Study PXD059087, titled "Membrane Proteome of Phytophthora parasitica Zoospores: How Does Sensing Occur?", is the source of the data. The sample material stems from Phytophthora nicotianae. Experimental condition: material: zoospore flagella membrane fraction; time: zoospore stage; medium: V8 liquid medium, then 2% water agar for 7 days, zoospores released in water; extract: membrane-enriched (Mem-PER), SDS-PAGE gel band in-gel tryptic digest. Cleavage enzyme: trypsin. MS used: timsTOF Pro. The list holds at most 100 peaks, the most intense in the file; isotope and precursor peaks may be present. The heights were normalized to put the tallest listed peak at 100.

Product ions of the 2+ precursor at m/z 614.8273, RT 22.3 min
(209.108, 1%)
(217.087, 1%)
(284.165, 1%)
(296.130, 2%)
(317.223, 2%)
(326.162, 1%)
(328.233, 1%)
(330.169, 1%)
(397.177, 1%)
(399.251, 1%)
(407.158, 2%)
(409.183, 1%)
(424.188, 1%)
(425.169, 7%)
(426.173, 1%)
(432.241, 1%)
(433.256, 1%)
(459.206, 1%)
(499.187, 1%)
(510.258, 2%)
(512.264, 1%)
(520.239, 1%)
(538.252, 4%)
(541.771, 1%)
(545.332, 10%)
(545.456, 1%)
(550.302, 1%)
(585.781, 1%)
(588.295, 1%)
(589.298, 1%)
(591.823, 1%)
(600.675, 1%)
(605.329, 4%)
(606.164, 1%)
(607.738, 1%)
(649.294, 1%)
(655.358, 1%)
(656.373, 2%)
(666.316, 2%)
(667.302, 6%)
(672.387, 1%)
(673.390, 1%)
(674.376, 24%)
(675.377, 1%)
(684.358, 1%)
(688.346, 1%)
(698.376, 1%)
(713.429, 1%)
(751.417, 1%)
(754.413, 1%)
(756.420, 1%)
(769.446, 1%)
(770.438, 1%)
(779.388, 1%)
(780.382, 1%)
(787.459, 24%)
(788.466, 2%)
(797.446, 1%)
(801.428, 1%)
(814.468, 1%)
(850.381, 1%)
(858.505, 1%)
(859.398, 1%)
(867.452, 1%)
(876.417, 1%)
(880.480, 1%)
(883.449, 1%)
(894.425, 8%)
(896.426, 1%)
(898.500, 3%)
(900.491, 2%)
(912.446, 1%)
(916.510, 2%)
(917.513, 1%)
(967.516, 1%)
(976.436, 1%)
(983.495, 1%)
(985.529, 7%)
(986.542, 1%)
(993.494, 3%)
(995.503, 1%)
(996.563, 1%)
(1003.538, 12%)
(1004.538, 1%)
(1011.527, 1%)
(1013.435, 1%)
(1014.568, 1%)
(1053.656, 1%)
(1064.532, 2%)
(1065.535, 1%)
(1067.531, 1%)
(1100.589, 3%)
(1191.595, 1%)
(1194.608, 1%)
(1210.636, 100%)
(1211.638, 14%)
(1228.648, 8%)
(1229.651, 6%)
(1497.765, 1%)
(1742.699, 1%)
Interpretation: QPSQ(deam)LELDVAK 0.99
Mods: deamidation on Q4
Error: +4.4 ppm
Backbone bonds with an ion: 8 of 10
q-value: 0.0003
Order not fixed by the main ion series: V9-K11
Ion assignments: 317.223 (y3), 432.241 (y4), 545.332 (y5), 674.376 (y6), 787.459 (y7), 916.510 (y8), 1003.538 (y9), 1100.589 (y10), 912.446 (b8), 656.373 (y6-H2O), 769.446 (y7-H2O), 770.438 (y7-NH3), 898.500 (y8-H2O), 985.529 (y9-H2O), 296.130 (b3-NH3), 424.188 (b4-H2O), 425.169 (b4-NH3), 538.252 (b5-NH3), 666.316 (b6-H2O), 667.302 (b6-NH3), 779.388 (b7-H2O), 780.382 (b7-NH3), 894.425 (b8-H2O), 993.494 (b9-H2O), 1064.532 (b10-H2O), 1228.648 (parent), 330.169 (int(SQ(deam)L)), 426.173 (b4-NH3 isotope), 675.377 (y6 isotope), 788.466 (y7 isotope), 917.513 (y8 isotope), 1004.538 (y9 isotope), 1065.535 (b10-H2O isotope), 1229.651 (parent isotope)